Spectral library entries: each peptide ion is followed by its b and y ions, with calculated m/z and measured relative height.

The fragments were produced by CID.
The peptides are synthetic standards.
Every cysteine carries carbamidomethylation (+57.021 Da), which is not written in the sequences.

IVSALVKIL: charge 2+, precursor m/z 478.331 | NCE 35
213.160	31	b2
245.186	16	y2
293.220	1	y5 2+
300.192	7	b3
356.242	5	b7 2+
371.229	21	b4
372.255	10	y7 2+
373.281	17	y3
412.784	63	b8 2+
472.349	22	y4
484.313	5	b5
583.381	15	b6
585.433	57	y5
656.471	10	y6
711.476	21	b7
743.503	100	y7
824.560	53	b8
842.571	6	y8

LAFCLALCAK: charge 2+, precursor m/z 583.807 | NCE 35
185.128	4	b2
218.150	3	y2
332.197	5	b3
378.181	28	y3
418.212	1	y7 2+
491.265	100	y4
491.746	100	y8 2+
492.228	27	b4
527.265	56	y9 2+
562.302	31	y5
605.312	9	b5
675.386	25	y6
676.349	18	b6
789.433	16	b7
835.416	22	y7
949.463	5	b8
982.485	30	y8
1020.501	8	b9
1053.522	4	y9

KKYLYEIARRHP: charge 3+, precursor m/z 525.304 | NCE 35
205.119	1	y3 2+
253.130	1	y2
257.197	2	b2
267.176	1	b4 2+
283.169	1	y4 2+
318.688	1	y5 2+
375.230	11	y6 2+
409.231	1	y3
413.229	1	b6 2+
420.261	1	b3
439.751	1	y7 2+
505.289	1	b8 2+
521.283	1	y8 2+
533.345	1	b4
565.332	1	y4
577.825	12	y9 2+
583.340	1	b9 2+
636.369	1	y5
659.357	91	y10 2+
661.391	8	b10 2+
696.408	1	b5
723.404	100	y11 2+
729.920	6	b11 2+
749.453	1	y6
825.451	3	b6
878.495	1	y7
938.535	1	b7
1009.572	1	b8
1041.559	1	y8
1165.673	1	b9

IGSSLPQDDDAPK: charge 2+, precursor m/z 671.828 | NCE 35
244.166	2	y2
258.145	1	b3
315.203	2	y3
345.177	6	b4
430.230	10	y4
443.201	6	y8 2+
458.261	13	b5
499.743	1	y9 2+
543.259	1	y10 2+
545.257	3	y5
555.314	1	b6
586.775	3	y11 2+
615.286	2	y12 2+
660.284	2	y6
683.372	1	b7
788.342	2	y7
798.399	2	b8
885.395	100	y8
913.426	1	b9
998.479	5	y9
1028.453	3	b10
1085.511	3	y10
1099.490	2	b11
1172.543	1	y11
1196.543	1	b12
1229.564	1	y12

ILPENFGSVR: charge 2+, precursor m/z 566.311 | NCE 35
175.119	1	y1
227.175	4	b2
274.187	1	y2
324.228	1	b3
340.180	1	y6 2+
361.219	1	y3
404.701	1	y7 2+
418.241	1	y4
453.227	100	y8 2+
453.271	100	b4
509.769	1	y9 2+
679.352	1	y6
714.382	1	b6
771.404	1	b7
808.395	1	y7
858.436	1	b8
905.448	20	y8
957.504	1	b9
1018.532	1	y9

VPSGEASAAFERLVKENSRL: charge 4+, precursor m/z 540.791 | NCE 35
188.121	1	y3 2+
197.128	4	b2
245.143	1	y4 2+
249.477	1	y6 3+
282.500	1	y7 3+
284.160	1	b3
288.203	1	y2
309.664	1	y5 2+
320.194	1	y8 3+
341.182	1	b4
372.228	2	y9 3+
373.711	1	y6 2+
375.235	1	y3
415.242	1	y10 3+
423.246	1	y7 2+
470.225	2	b5
479.788	1	y8 2+
487.944	10	y12 3+
489.278	2	y4
511.623	10	y13 3+
541.262	1	b6
557.838	1	y9 2+
557.962	1	b16 3+
564.313	13	y15 3+
595.976	1	b17 3+
601.794	3	b12 2+
607.327	4	y16 3+
618.321	4	y5
622.359	4	y10 2+
626.334	22	y17 3+
628.294	1	b7
655.345	100	y18 3+
658.336	5	b13 2+
677.020	6	b19 3+
687.696	22	y19 3+
695.894	8	y11 2+
699.331	2	b8
731.412	6	y12 2+
746.416	3	y6
766.931	4	y13 2+
770.368	1	b9
771.917	1	b15 2+
810.447	3	y14 2+
836.439	1	b16 2+
845.965	5	y15 2+
893.460	1	b17 2+
910.487	1	y16 2+
917.436	1	b10
938.997	2	y17 2+
958.568	1	y8
982.513	1	y18 2+
1031.040	1	y19 2+
1046.479	1	b11
1114.669	1	y9
1202.580	1	b12
1243.712	1	y10
1315.664	1	b13
1414.733	1	b14

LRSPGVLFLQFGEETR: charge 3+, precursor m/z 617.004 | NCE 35
175.119	1	y1
256.153	1	b5 2+
270.192	1	b2
276.167	10	y2
296.140	1	y5 2+
305.687	1	b6 2+
357.224	1	b3
362.229	4	b7 2+
369.674	8	y6 2+
405.209	12	y3
433.704	8	y7 2+
435.763	35	b8 2+
454.277	1	b4
490.246	16	y8 2+
492.305	56	b9 2+
511.299	1	b5
534.252	20	y4
556.335	81	b10 2+
563.780	18	y9 2+
591.273	97	y5
610.367	12	b6
629.869	100	b11 2+
658.380	31	b12 2+
669.856	1	y11 2+
723.451	50	b7
738.342	78	y6
746.893	2	y13 2+
787.422	36	b14 2+
790.409	1	y14 2+
837.946	31	b15 2+
866.400	50	y7
868.460	4	y15 2+
870.520	27	b8
979.484	10	y8
983.604	9	b9
1111.662	5	b10
1126.553	4	y9
1239.637	1	y10
1258.731	1	b11
1315.752	1	b12

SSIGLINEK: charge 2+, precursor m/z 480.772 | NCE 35
147.113	3	y1
175.071	8	b2
252.145	1	y4 2+
276.155	2	y2
288.155	7	b3
308.687	1	y5 2+
337.198	1	y6 2+
345.177	8	b4
390.198	25	y3
393.740	64	y7 2+
437.256	3	y8 2+
458.261	20	b5
503.282	46	y4
571.345	11	b6
616.366	17	y5
673.388	100	y6
685.388	1	b7
786.472	32	y7
814.430	2	b8
873.504	1	y8

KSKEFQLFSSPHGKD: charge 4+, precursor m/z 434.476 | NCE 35
131.574	1	y2 2+
134.045	3	y1
185.096	3	y5 3+
207.452	2	b5 3+
214.106	1	y6 3+
216.134	4	b2
228.614	4	y4 2+
237.140	1	b4 2+
243.117	1	y7 3+
250.138	1	b6 3+
262.140	2	y2
277.140	11	y5 2+
292.140	2	y8 3+
310.674	4	b5 2+
319.161	11	y3
320.656	4	y6 2+
329.835	3	y9 3+
344.229	4	b3
364.172	9	y7 2+
372.521	3	y10 3+
421.544	48	y11 3+
437.706	5	y8 2+
456.220	11	y4
464.558	1	y12 3+
472.914	3	b12 3+
473.272	3	b4
494.248	36	y9 2+
504.779	3	b8 2+
507.256	6	y13 3+
536.267	100	y14 3+
548.295	2	b9 2+
553.273	13	y5
558.278	15	y10 2+
591.811	4	b10 2+
620.340	2	b5
631.812	3	y11 2+
640.305	5	y6
640.338	5	b11 2+
696.333	7	y12 2+
727.337	12	y7
737.378	2	b13 2+
748.399	1	b6
760.381	1	y13 2+
801.425	1	b14 2+
803.897	1	y14 2+
861.483	1	b7
874.405	3	y8
987.489	1	y9
1008.551	1	b8
1095.583	1	b9
1115.548	1	y10

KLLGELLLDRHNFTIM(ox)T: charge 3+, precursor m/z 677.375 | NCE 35
242.186	2	b2
267.101	13	y2
271.171	1	b5 2+
355.270	3	b3
380.185	4	y3
384.255	1	b7 2+
412.292	1	b4
440.205	2	y7 2+
481.233	3	y4
498.310	1	b9 2+
518.256	7	y8 2+
541.334	2	b5
576.361	8	b10 2+
628.301	7	y5
644.890	14	b11 2+
654.419	5	b6
701.912	14	b12 2+
742.344	3	y6
745.395	7	y12 2+
767.503	6	b7
775.446	31	b13 2+
809.917	7	y13 2+
825.970	34	b14 2+
838.427	19	y14 2+
879.403	3	y7
880.587	3	b8
882.512	100	b15 2+
894.969	63	y15 2+
951.511	88	y16 2+
956.030	27	b16 2+
995.614	10	b9
1035.504	2	y8
1150.531	1	y9
1151.715	1	b10
1263.615	1	y10
1288.774	1	b11
1376.699	1	y11
1549.885	1	b13
1618.826	1	y13

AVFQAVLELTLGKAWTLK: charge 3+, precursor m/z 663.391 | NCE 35
260.197	1	y2
274.166	1	y4 2+
318.181	1	b3
361.245	1	y3
402.242	1	y7 2+
446.240	1	b4
458.784	1	y8 2+
509.308	1	y9 2+
517.277	2	b5
547.324	1	y4
565.850	1	y10 2+
616.345	2	b6
618.361	2	y5
630.372	3	y11 2+
686.914	5	y12 2+
721.424	1	b14 2+
729.429	1	b7
736.448	8	y13 2+
746.456	1	y6
771.966	17	y14 2+
803.477	1	y7
814.464	1	b15 2+
835.996	18	y15 2+
858.472	1	b8
864.988	1	b16 2+
909.530	100	y16 2+
916.561	1	y8
921.530	1	b17 2+
959.064	1	y17 2+
971.556	1	b9
1017.609	1	y9
1072.604	1	b10
1130.693	1	y10
1185.688	1	b11
1242.709	1	b12
1259.736	1	y11
1372.820	1	y12
1728.968	1	b16

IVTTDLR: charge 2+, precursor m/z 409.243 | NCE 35
175.119	1	y1
213.160	36	b2
252.642	1	y4 2+
288.203	13	y2
303.166	1	y5 2+
314.207	3	b3
352.701	1	y6 2+
403.230	1	y3
415.255	1	b4
504.278	5	y4
530.282	7	b5
605.325	100	y5
643.366	1	b6
704.394	3	y6

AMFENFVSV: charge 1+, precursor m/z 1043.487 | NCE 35
350.153	1	b3
565.298	8	y5
593.239	5	b5
694.341	4	y6
740.307	31	b6
839.376	72	b7
841.409	8	y7
926.408	100	b8
972.450	3	y8

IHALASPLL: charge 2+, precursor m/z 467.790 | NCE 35
132.102	1	y1
218.139	1	b4 2+
245.186	8	y2
251.150	3	b2
322.187	4	b3
342.239	50	y3
345.700	77	b7 2+
402.242	100	b8 2+
411.248	4	y8 2+
429.271	51	y4
435.271	9	b4
500.308	5	y5
506.309	49	b5
593.341	51	b6
613.392	2	y6
684.429	2	y7
690.393	12	b7
803.477	77	b8
821.488	1	y8